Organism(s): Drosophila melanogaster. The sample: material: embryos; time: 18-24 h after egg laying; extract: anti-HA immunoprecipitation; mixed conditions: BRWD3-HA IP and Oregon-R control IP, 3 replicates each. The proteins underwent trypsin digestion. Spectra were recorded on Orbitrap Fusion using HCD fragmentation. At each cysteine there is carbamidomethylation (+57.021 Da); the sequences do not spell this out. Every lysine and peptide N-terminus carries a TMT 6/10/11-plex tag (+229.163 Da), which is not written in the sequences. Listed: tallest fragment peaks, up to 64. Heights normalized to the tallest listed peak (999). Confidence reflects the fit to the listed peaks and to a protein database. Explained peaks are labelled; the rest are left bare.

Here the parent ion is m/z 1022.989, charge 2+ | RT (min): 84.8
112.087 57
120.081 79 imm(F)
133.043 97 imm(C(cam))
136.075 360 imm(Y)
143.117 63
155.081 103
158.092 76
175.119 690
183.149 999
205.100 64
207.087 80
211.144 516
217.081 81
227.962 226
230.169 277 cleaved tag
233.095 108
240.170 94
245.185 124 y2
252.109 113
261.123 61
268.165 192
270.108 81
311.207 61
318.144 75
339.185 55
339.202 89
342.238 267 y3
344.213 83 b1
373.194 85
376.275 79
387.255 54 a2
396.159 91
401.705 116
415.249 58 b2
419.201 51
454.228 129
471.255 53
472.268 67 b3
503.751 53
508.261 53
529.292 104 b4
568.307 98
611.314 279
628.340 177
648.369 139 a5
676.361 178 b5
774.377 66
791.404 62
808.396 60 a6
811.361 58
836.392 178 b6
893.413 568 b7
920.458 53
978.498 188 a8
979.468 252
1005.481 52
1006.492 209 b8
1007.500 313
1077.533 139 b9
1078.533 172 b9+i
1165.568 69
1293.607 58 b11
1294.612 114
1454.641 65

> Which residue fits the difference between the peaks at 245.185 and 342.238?
A gap of 97.053 fits proline (P), residue mass 97.053.

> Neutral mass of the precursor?
It is 2043.963 Da, since (m/z − 1.00728) × 2 gives that value.

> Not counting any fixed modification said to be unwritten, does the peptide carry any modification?
Nope.

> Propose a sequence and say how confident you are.
- NAGGFCGIASECSYPIL (very high, 99%)

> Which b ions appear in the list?
b1, b2, b3, b4, b5, b6, b7, b8, b9 and b11.

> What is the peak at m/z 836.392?
mz=836.392; ion=b6; description=the first 6 residues (NAGGFC), charge 1+

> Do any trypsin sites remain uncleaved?
None.

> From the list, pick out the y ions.
y2 and y3.